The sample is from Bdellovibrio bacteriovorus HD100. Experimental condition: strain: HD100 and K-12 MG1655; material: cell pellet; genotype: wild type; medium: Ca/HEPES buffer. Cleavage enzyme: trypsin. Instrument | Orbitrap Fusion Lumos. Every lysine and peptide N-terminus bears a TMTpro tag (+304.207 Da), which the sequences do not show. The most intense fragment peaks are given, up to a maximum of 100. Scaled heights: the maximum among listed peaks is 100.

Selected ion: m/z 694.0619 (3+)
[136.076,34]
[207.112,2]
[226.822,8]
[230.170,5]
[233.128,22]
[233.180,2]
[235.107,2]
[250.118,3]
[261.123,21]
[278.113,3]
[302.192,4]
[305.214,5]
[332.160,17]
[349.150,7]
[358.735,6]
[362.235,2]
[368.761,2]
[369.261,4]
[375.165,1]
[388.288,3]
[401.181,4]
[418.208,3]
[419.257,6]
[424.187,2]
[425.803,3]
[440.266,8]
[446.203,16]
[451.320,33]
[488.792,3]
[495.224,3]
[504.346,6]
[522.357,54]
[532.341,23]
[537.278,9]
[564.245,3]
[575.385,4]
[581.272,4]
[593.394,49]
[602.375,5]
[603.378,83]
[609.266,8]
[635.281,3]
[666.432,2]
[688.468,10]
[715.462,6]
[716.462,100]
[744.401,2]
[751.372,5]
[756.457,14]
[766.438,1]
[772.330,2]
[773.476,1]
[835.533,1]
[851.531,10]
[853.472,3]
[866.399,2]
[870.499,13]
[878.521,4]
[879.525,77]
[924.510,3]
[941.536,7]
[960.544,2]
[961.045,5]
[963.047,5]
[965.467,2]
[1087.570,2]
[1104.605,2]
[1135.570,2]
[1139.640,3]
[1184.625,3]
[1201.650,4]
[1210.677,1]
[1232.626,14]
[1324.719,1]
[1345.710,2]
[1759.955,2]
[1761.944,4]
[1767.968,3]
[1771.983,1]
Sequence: GGIAIYPYANYAAK
Est. probability: 99%
Modifications: only the fixed ones | Chemical formula: C86[13C]14H152N18[15N]4O25 | Calculated monoisotopic mass: 2079.1650 Da | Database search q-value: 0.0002 | Source protein: NADPH-dependent 7-cyano-7-deazaguanine reductase (queF, Q6MRJ2) | Protein's organism: Bdellovibrio bacteriovorus | Observed mass: 2079.164 Da
Peaks accounted for: 136.08 = imm. Y, 207.11 = int. YA-CO, 233.13 = int. YP-CO, 235.11 = int. YA, 250.12 = int. NY-CO, 261.12 = int. YP, 278.11 = int. NY, 305.21 = intact tag, 332.16 = int. PYA, 349.15 = int. YAN, 362.24 = b1, 419.26 = b2, 424.19 = int. YPY, 446.20 = int. PYAN, 451.32 = y1, 495.22 = int. YPYA, 504.35 = a3, 522.36 = y2, 532.34 = b3, 575.39 = y3-H2O, 593.39 = y3, 603.38 = b4, 609.27 = int. PYANY, 688.47 = a5, 716.46 = b5, 756.46 = y4, 851.53 = a6, 853.47 = y5-NH3, 870.50 = y5, 879.53 = b6, 924.51 = y6-NH3, 941.54 = y6, 1087.57 = y7-NH3, 1104.61 = y7, 1139.64 = b8, 1184.63 = y8-NH3, 1201.65 = y8, 1210.68 = b9, 1324.72 = b10
Probably co-isolated: KIPGLVDVDTNFR (3+, m/z 694.75): 537.28 = y4, 751.37 = y6, 866.40 = y7, 965.47 = y8, 1135.57 = y10, 1232.63 = y11, 1345.71 = y12